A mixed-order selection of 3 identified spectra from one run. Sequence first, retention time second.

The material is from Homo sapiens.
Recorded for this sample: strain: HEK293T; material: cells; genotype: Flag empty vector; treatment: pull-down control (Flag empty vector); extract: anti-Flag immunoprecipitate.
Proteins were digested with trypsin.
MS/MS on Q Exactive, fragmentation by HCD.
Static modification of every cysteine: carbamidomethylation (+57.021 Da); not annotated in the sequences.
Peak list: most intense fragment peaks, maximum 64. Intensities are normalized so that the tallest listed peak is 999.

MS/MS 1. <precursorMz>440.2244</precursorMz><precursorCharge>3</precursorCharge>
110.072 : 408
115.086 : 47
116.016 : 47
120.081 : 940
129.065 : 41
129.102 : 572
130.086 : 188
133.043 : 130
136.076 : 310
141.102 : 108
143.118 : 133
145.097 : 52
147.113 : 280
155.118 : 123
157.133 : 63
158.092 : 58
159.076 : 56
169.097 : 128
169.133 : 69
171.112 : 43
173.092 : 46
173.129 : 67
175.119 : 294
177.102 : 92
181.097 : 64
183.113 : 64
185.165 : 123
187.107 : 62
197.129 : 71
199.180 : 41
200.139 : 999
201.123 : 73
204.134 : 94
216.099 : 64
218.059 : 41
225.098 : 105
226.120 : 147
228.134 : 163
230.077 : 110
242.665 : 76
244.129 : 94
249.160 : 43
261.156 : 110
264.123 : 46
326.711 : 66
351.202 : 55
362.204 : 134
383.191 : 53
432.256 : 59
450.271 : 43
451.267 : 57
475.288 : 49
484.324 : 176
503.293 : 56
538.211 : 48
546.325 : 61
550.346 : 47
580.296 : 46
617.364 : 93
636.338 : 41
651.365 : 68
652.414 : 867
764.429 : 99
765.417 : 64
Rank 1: CGLSHFAALTNK
P(correct): 0.99
Fragment assignments:
y1	147.113
y2	261.156
y3	362.204
y4	475.288
y5	546.325
y6	617.364
y7	764.429
b2	218.059
y1-H2O	129.102
y1-NH3	130.086
y2-NH3	244.129
y3-NH3 2+	173.092
a1	133.043
immonium H	110.072
immonium F	120.081
tR = 28.2 min

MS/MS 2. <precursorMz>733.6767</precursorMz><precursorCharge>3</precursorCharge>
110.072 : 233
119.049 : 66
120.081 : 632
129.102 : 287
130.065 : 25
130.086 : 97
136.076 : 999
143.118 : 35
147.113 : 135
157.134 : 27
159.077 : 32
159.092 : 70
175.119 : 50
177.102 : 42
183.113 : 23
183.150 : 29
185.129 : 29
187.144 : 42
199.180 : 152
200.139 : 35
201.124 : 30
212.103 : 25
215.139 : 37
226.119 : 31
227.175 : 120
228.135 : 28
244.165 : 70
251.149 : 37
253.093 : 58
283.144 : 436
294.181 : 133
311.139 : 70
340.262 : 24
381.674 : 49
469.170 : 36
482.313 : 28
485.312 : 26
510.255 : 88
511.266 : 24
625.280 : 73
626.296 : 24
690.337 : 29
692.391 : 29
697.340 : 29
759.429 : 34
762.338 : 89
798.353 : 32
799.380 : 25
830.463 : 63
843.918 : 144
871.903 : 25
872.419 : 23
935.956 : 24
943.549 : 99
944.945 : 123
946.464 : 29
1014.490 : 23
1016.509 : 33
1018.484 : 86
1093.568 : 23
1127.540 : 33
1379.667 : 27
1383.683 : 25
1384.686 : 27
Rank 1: YFSDFRPYFTIHDSEFK
P(correct): 0.99
Fragment assignments:
y1	147.113
y2	294.181
y4	510.255
y5	625.280
y6	762.338
y6 2+	381.674
y13 2+	843.918
y15 2+	944.945
y16 2+	1018.484
b2	311.139
y1-H2O	129.102
y1-NH3	130.086
b6-H2O	798.353
a2	283.144
TI-CO internal	187.144
TI internal	215.139
IH internal	251.149
HD internal	253.093
HDSE internal	469.170
immonium H	110.072
immonium F	120.081
immonium Y	136.076
tR = 55.7 min

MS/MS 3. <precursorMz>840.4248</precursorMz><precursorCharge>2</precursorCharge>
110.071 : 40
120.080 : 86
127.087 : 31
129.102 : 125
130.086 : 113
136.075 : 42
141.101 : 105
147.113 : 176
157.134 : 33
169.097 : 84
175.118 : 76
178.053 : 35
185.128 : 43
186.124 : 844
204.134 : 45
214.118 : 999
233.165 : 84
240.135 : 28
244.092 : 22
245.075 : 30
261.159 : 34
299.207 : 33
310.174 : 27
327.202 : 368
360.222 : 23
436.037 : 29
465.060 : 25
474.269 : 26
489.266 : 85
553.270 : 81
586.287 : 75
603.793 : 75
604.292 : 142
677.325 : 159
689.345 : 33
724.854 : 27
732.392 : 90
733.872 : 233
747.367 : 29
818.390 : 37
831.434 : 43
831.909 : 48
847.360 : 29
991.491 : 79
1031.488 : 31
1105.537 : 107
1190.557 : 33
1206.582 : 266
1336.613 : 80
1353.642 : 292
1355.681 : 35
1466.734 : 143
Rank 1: NVIFTNCVKDENVK
P(correct): 0.99
Fragment assignments:
y1	147.113
y3	360.222
y4	489.266
y5	604.292
y6	732.392
y8	991.491
y9	1105.537
y9 2+	553.270
y10	1206.582
y10 2+	603.793
y11	1353.642
y11 2+	677.325
y12	1466.734
y12 2+	733.872
b2	214.118
b3	327.202
b4	474.269
y1-H2O	129.102
y1-NH3	130.086
y5-H2O	586.287
y11-NH3	1336.613
y12-H2O 2+	724.854
b3-NH3	310.174
a2	186.124
a3	299.207
prec-H2O 2+	831.434
prec-NH3 2+	831.909
IF-CO internal	233.165
EN internal	244.092
DE internal	245.075
IF internal	261.159
immonium F	120.080
tR = 28.3 min